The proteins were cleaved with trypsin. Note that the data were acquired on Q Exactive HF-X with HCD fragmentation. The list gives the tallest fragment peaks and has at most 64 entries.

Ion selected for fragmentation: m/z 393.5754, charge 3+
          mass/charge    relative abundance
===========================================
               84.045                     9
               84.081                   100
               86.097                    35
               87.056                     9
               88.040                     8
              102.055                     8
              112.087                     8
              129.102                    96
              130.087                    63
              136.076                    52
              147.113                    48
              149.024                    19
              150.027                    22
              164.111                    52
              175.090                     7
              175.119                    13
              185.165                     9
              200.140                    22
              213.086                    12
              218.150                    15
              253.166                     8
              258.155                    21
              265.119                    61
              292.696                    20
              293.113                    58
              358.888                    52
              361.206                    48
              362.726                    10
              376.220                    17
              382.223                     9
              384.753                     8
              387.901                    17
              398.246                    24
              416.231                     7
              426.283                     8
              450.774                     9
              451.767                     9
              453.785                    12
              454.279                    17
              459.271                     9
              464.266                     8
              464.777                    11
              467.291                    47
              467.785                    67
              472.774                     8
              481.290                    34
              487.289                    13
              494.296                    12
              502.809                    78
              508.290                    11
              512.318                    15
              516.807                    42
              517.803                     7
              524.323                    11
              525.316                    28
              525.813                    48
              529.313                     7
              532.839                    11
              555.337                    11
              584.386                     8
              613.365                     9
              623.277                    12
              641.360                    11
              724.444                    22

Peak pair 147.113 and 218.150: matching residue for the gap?
The difference is 71.037, which corresponds to alanine (A), residue mass 71.037.

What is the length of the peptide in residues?
10 amino acid residues.

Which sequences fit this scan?
NLRPNRPLAK [0.99]

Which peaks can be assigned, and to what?
y_1+ 147.113, y_2+ 218.150, y_5+ 584.386, y_5++ 292.696, y_7++ 398.246, y_9++ 532.839, b_4+ 481.290, b_6++ 376.220, b_9++ 516.807, y_1-H2O+ 129.102, y_1-NH3+ 130.087, y_8-NH3++ 467.785, y_9-NH3++ 524.323, b_4-NH3+ 464.266, b_7-NH3++ 416.231, b_8-NH3++ 472.774, b_9-NH3++ 508.290, a_1+ 87.056, a_2+ 200.140, prec-NH3+++ 387.901, immonium K-NH3 84.081, immonium L/I 86.097, immonium R-NH3 112.087

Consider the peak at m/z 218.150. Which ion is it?
For m/z 218.150, the assignment is y_2+: the last 2 residues (AK), charge 1+.

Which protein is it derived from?
E3 ubiquitin-protein ligase TRIM11 (Trim11, Q99PQ2), residues 64 to 73.